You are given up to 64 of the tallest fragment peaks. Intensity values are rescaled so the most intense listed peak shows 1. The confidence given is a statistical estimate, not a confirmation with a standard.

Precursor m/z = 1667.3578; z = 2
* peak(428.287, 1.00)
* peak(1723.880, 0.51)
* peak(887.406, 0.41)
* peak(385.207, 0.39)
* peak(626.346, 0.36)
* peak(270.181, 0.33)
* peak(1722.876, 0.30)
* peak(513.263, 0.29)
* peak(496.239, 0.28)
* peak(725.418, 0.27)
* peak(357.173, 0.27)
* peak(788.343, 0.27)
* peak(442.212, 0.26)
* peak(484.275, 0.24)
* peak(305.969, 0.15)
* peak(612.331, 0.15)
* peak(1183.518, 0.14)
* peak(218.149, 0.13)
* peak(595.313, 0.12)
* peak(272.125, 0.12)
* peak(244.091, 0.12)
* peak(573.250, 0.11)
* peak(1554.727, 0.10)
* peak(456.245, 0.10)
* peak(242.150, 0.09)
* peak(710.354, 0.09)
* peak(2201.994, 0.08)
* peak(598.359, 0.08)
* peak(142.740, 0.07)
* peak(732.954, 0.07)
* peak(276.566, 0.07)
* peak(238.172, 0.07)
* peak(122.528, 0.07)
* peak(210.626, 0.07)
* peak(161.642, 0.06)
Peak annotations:
m/z 218.149: y2
m/z 428.287: y4
m/z 1722.876: y17
m/z 242.150: b2
m/z 357.173: b3
m/z 456.245: b4
m/z 513.263: b5
m/z 626.346: b6
m/z 725.418: b7
m/z 496.239: b5-NH3
m/z 244.091: QD internal
m/z 270.181: VGL internal
m/z 272.125: DVG internal
m/z 385.207: DVGL internal
m/z 442.212: PMGGV internal
m/z 573.250: PMGGVM internal
m/z 1723.880: y17 isotope
Top candidate: IQDVGLVPMGGVMSGAVPAAAAQEAVEEDIPIAK
P(correct): 90%
Theoretical neutral mass: 3332.6996 Da
Bonds covered: 9 of 33
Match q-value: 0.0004
Protein: Large ribosomal subunit protein bL12m (MRPL12, P52815)
Position in protein: 92-125
Species: Homo sapiens
Observed mass: 3332.701 Da

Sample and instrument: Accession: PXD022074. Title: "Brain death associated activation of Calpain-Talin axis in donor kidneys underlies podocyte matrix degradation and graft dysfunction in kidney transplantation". Organism of origin: Homo sapiens. Conditions of this sample: run type: fraction series; material: kidney cortex biopsy, pooled; fraction: gel slice 21. The digest was prepared with trypsin. Which instrument? Q Exactive HF.